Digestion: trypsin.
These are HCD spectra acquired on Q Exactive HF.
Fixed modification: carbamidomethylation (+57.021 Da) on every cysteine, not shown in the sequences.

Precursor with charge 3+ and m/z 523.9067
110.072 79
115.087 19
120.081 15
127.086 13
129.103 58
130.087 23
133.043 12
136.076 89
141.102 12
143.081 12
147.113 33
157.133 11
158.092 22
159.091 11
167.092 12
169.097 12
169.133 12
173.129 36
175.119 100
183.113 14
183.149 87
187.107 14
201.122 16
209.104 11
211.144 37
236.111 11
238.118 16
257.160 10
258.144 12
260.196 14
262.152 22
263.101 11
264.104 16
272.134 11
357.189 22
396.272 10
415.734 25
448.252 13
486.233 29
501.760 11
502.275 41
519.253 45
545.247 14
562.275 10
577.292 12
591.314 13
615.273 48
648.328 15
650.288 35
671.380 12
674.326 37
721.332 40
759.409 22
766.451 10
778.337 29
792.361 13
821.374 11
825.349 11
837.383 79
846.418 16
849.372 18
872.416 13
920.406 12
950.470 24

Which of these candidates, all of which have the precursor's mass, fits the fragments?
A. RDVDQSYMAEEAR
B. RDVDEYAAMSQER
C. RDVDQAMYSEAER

Candidate B.

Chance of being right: 99%
Peaks accounted for: y1 at 175.119 | y4 at 519.253 | y5 at 650.288 | y6 at 721.332 | y7 at 792.361 | b2 at 272.134 | b4 at 486.233 | b5 at 615.273 | b6 at 778.337 | b7 at 849.372 | b8 at 920.406 | y1-NH3 at 158.092 | a7 at 821.374 | imm(Y) at 136.076